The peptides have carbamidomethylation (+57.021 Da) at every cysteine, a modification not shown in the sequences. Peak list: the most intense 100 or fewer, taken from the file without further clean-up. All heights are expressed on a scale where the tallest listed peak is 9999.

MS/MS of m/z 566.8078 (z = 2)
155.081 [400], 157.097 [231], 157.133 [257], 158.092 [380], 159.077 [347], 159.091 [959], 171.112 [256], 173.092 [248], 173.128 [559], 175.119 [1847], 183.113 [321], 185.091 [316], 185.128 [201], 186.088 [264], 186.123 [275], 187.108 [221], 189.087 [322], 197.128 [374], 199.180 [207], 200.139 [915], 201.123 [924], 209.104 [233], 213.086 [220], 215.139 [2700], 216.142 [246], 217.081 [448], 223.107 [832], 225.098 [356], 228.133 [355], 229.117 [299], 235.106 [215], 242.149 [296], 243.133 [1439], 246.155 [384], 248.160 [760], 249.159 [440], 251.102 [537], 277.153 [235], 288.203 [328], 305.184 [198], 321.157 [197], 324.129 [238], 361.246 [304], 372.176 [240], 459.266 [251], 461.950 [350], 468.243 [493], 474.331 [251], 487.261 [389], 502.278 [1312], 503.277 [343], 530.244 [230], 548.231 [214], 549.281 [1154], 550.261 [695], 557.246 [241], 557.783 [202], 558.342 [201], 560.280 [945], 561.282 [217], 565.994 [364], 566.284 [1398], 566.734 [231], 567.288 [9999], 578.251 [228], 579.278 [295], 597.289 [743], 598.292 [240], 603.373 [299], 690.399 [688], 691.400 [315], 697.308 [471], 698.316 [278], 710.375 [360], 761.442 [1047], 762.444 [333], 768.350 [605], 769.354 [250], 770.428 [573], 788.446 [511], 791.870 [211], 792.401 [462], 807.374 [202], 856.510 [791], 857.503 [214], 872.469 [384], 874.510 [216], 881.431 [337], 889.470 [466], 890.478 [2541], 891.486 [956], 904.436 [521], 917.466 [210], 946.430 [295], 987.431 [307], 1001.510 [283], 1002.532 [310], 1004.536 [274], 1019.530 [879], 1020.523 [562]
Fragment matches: 215.139: a2; 216.142: a2 isotope; 243.133: b2; 248.160: y2; 361.246: y3; 372.176: b3; 474.331: y4; 530.244: b5; 603.373: y5; 690.399: y6; 691.400: y6 isotope; 761.442: y7; 762.444: y7 isotope; 872.469: y8-H2O; 890.478: y8; 891.486: y8 isotope; 1001.510: y9-H2O; 1019.530: y9
Best match: LEEASELLTK (99%)
Modified residues: none | Molecular formula: C49H85N11O19 | Explained intensity: 24% | Bond coverage: 8 of 9 | Measured neutral mass: 1131.601 Da | Order not shown by the fragments: T9-K10

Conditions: Sample species: Nicotiana benthamiana. Recorded for this sample: material: leaf; treatment: biotin labelling; time: 2 h; extract: streptavidin enrichment of biotinylated proteins. Proteolysis: trypsin. Fragmentation: HCD; instrument: Q Exactive.